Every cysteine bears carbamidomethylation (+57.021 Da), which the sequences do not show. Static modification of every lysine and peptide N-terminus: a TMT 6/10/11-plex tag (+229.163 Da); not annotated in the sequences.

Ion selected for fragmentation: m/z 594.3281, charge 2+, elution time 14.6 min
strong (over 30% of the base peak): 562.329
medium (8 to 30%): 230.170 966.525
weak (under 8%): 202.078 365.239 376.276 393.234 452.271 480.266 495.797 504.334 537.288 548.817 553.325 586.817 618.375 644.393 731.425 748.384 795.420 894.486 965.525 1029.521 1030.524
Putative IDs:
1. YSGM[+15.9949]GAK, 70%
Matched peaks: 230.170 [cleaved tag]; 365.239 [a(1)]; 376.276 [y(1)]; 393.234 [b(1)]; 452.271 [a(2)]; 480.266 [b(2)]; 504.334 [y(3)]; 537.288 [b(3)]; 562.329 [parent-CH4SO^2]; 644.393 [y(5)-CH4SO]; 731.425 [y(6)-CH4SO]; 748.384 [b(6)-CH4SO]; 795.420 [y(6)]

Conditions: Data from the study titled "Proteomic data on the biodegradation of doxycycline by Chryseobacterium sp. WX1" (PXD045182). Material from Chryseobacterium sp. P567 was analysed. Cells lysed in 8 M urea/1% SDS with sonication, BCA quantified, reduced, alkylated, digested; peptides TMT-labelled, pooled, fractionated by high-pH C18 UPLC; fractions analysed on Orbitrap Exploris 480. Sample details: strain: WX1; material: cells; time: 24 h; medium: doxycycline degradation medium. Cleavage enzyme: trypsin. These are HCD spectra acquired on Orbitrap Exploris 480.